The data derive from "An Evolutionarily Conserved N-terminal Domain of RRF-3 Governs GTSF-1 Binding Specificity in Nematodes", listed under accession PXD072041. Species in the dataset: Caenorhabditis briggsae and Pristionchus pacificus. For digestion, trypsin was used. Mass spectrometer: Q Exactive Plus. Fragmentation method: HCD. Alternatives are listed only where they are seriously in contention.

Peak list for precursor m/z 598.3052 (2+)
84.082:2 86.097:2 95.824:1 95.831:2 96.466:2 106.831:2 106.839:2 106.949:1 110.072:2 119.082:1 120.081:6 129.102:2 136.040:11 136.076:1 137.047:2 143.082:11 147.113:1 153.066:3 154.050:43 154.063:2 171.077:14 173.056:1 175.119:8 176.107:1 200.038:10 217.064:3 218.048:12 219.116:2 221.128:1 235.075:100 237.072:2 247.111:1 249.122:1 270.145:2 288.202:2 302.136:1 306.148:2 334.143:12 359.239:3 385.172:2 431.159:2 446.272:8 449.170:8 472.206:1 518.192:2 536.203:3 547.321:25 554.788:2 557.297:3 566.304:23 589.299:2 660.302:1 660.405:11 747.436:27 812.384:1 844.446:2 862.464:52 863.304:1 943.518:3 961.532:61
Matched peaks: 175.119 y_1 +R; 288.202 y_2 +L; 359.239 y_3 +A; 446.272 y_4 +S; 547.321 y_5 +T; 660.405 y_6 +I; 747.436 y_7 +S; 862.464 y_8 +D; 961.532 y_9 +V; 554.788 y_10^2 +M(ox); 235.075 b_2 +SM(ox); 334.143 b_3 +V; 449.170 b_4 +D; 536.203 b_5 +S; 844.446 y_8-H2O; 943.518 y_9-H2O; 171.077 b_2-CH4SO; 217.064 b_2-H2O; 270.145 b_3-CH4SO; 385.172 b_4-CH4SO; 431.159 b_4-H2O; 472.206 b_5-CH4SO; 518.192 b_5-H2O; 306.148 a_3; 566.304 precursor-CH4SO^2; 589.299 precursor-H2O^2; 219.116 internal M(ox)V-CO; 247.111 internal M(ox)V; 302.136 internal VDS; 86.097 Imm-L/I
Leading candidate: SM(ox)VDSITSALR
Confidence: almost certain
Modified residues: oxidation on M2
Mass error: +3.7 ppm
Matched intensity: 74%
Cleavages seen: 10 of 10
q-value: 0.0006
From protein: Uncharacterized protein (WBGene00103107, A0A454XRW9)
Residues: 677-687
Precursor neutral mass: 1194.596 Da
Order not fixed by the main ion series: none